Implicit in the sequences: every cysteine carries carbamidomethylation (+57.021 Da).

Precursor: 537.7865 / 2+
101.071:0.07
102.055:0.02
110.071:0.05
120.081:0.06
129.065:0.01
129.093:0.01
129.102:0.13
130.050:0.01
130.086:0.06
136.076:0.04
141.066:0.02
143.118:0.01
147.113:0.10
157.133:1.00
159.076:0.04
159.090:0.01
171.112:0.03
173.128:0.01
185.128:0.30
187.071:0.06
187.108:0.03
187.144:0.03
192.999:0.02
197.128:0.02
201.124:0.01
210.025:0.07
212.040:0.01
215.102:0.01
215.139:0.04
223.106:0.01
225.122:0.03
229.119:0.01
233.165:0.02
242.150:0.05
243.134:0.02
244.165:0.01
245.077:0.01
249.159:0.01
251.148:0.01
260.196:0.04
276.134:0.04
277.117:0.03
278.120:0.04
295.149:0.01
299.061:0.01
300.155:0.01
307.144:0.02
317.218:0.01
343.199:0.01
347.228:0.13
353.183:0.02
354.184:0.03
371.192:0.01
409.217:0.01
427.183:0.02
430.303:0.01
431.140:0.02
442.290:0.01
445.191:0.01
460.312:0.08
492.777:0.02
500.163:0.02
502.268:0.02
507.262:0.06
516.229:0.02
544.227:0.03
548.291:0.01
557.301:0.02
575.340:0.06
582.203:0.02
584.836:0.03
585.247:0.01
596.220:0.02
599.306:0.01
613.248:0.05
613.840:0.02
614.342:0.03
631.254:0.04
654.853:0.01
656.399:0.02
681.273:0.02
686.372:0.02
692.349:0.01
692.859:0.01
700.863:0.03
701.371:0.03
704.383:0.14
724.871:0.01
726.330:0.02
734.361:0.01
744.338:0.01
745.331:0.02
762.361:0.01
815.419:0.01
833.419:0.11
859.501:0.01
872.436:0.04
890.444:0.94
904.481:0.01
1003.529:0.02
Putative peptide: ALGEEDLSIK
Match confidence: 99%
Next best: -
Modified residues: none; Elemental formula: C46H79N11O18; Monoisotopic mass: 1073.5605 Da; Mass error: -1.9 ppm; Share of listed intensity explained: 70%; Cleavages seen: 9 of 9; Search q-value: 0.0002; From protein: [Pyruvate dehydrogenase (acetyl-transferring)] kinase isozyme 2, mitochondrial (PDK2, Q15119); Organism: Homo sapiens; Neutral mass: 1073.558 Da
Peak identities:
ion	m/z
imm. E	102.055
y1-H2O	129.102
y1-NH3	130.086
LG-CO internal	143.118
y1	147.113
a2	157.133
GE-CO internal	159.076
LG internal	171.112
LS-CO internal	173.128
b2	185.128
GE internal	187.071
LS internal	201.124
DL internal	229.119
b3	242.150
ED internal	245.077
y2	260.196
LGE internal	300.155
a4	343.199
y3	347.228
b4-H2O	353.183
b4	371.192
GEED internal	431.140
EDLS internal	445.191
y4	460.312
y9 2+	502.268
y5	575.340
y6-H2O	686.372
y6	704.383
y7-H2O	815.419
y7	833.419
y8-H2O	872.436
y8	890.444
y9	1003.529

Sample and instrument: Organism(s): Homo sapiens. Sample conditions: material: brain; extract: sarkosyl-insoluble fraction; method: label-free LC-MS/MS, Q Exactive Plus. Digestion of the proteins employed trypsin. The fragments were produced by HCD.